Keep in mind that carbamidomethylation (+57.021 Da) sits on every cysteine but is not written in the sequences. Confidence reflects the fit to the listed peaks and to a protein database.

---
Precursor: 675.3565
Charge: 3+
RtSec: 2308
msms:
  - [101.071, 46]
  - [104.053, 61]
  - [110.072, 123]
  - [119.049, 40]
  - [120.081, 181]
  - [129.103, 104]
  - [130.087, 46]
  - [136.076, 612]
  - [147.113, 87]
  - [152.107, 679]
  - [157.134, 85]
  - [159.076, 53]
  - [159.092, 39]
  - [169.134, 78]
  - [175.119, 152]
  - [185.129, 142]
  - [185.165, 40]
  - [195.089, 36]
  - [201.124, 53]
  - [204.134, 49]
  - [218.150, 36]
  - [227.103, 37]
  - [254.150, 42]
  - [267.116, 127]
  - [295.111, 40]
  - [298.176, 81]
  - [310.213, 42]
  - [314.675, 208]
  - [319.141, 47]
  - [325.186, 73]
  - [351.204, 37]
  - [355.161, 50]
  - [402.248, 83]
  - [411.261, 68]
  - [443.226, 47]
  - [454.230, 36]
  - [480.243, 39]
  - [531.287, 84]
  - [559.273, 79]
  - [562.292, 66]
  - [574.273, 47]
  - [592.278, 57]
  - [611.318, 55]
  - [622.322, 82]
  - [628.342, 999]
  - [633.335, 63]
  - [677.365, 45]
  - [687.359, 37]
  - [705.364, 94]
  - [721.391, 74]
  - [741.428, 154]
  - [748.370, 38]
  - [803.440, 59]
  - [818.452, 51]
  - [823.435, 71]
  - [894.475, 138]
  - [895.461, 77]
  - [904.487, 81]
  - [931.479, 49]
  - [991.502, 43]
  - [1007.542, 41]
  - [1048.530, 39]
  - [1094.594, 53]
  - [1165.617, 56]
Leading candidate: MYTK[Crotonyl]IIGTGSYLPEQVR
How sure: very strong
Other contenders: none close
PTMs: crotonylation on K4
Formula: C92H146N22O27S
Precursor error: +1.4 ppm
Cleavages seen: 11 of 16
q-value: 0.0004
Protein: Beta-ketoacyl-[acyl-carrier-protein] synthase III (fabH, P0A6R2)
Species: Escherichia coli
Order not shown by the fragments: M1-Y2, T3-K4, G7-T8, G9-S10, Q15-V16
Identified fragments: y5 (628.342), Y immonium (136.076), y5^2 (314.675), y6 (741.428), y1 (175.119), a2 (267.116), b5 (705.364), y4 (531.287), y3 (402.248), y7 (904.487), TK[Crotonyl] internal (298.176), TK[Crotonyl]I internal (411.261), M immonium (104.053), b4 (592.278), y5-NH3 (611.318), GT internal (159.076), b6 (818.452), PEQ internal (355.161), b4-H2O (574.273), Q immonium (101.071), a5 (677.365), K[Crotonyl]I internal (310.213), b2 (295.111), b8-NH3^2 (480.243), y9 (1048.530), b5-H2O (687.359), PE internal (227.103), PEQV internal (454.230)

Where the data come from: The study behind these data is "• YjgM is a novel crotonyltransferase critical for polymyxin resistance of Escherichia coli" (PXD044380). Biological source: Escherichia coli. Sample conditions: material: whole-cell protein; genotype: wild type; extract: crotonyl-lysine peptide enrichment. Digestion enzyme: trypsin. MS instrument: Q Exactive | fragmentation: HCD.